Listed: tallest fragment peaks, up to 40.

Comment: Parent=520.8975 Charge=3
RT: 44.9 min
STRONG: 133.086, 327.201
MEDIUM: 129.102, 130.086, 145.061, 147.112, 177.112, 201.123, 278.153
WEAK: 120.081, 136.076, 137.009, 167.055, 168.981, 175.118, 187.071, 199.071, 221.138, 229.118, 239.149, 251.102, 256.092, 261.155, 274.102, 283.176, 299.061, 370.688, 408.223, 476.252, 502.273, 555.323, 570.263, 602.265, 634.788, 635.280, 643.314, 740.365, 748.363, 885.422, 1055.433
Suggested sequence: VEEGM(+15.99)NHINQDMK
Probability: 99%
Elemental formula: C62H101N19O24S2 | Calculated monoisotopic mass: 1559.6708 Da | Mass error: -0.1 ppm | Backbone bonds with an ion: 7 of 12 | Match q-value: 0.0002 | Measured neutral mass: 1559.671 Da
Fragment ions: 129.102 y1-18; 130.086 y1-17; 147.112 y1; 201.123 a2; 229.118 b2; 278.153 y2; 570.263 y10-64^2+; 602.265 y10^2+; 635.280 y5; 748.363 y6; 885.422 y7

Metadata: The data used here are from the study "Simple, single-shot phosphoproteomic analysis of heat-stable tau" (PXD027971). Species listed for the study: Macaca mulatta and Rattus norvegicus. Conditions of this sample: material: dorsolateral prefrontal cortex; time: 19.5 years of age; age group: aged, low tau phosphorylation; extract: heat-stable fraction, total lysate (unenriched). The protein sample was treated with trypsin for digestion. The mass spectrometer was Q Exactive.